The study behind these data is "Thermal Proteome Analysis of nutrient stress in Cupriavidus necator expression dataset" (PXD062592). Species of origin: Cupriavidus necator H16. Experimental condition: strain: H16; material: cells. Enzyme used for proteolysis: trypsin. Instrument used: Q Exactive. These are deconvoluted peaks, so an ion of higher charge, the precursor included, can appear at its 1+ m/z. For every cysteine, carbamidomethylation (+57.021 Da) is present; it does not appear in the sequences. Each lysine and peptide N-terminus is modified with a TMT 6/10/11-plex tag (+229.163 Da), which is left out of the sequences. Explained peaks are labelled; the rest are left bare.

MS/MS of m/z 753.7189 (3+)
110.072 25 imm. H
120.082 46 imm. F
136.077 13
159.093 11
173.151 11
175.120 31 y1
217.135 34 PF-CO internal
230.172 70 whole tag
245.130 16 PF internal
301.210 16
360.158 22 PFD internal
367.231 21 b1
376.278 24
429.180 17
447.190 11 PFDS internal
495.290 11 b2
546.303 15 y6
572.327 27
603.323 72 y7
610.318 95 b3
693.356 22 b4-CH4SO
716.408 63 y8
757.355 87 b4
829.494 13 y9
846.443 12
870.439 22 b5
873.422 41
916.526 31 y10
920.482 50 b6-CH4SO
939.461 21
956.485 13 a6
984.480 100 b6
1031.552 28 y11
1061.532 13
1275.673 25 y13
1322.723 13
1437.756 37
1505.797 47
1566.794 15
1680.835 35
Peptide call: HQDM[+15.9949]LNPFDSLLGGGGLSR, probability 99%
PTMs: oxidation on M4
Matched intensity: 72%
Source protein: ATP-dependent Clp protease ATP-binding subunit (clpC2, Q0K1F3)
Residues: 41-59